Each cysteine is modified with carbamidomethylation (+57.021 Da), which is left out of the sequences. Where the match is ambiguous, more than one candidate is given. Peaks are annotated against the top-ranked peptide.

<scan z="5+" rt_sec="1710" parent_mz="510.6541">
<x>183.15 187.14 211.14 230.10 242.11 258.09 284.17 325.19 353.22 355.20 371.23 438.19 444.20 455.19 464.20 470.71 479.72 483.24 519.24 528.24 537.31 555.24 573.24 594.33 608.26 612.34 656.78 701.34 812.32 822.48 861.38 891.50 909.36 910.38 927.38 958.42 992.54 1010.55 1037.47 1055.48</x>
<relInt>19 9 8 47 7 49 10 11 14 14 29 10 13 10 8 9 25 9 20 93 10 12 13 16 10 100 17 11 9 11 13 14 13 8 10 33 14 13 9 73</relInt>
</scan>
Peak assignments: 183.15 is internal PI-CO | 211.14 is internal PI | 230.10 is internal PC-CO | 242.11 is internal PSG | 258.09 is internal PC | 325.19 is internal INP | 353.22 is b3-H2O | 355.20 is b7++ | 371.23 is b3 | 438.19 is y10+++ | 444.20 is y3 | 470.71 is y7-H2O++ | 479.72 is y7++ | 483.24 is internal PPCK | 519.24 is y8-H2O++ | 528.24 is y8++ | 537.31 is b5-H2O | 555.24 is y4-H2O | 573.24 is y4 | 594.33 is b6-H2O | 608.26 is y9++ | 612.34 is b6 | 656.78 is y10++ | 701.34 is y5 | 812.32 is internal PCKECH | 822.48 is b8 | 861.38 is y6 | 891.50 is b9-H2O | 958.42 is y7 | 992.54 is b10-H2O | 1010.55 is b10 | 1037.47 is y8-H2O | 1055.48 is y8
Rank 1: KLEPSGPISTINPCPPCKECHK (high)
Modified residues: only the fixed ones | Bond coverage: 13 of 21 | Observed mass: 2548.234 Da | Order taken from the database: K1-E3, P4-G6, S9-T10, I11-N12, C20-K22

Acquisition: The enzyme used for digestion was trypsin. Acquisition details: instrument Q Exactive, fragmentation HCD.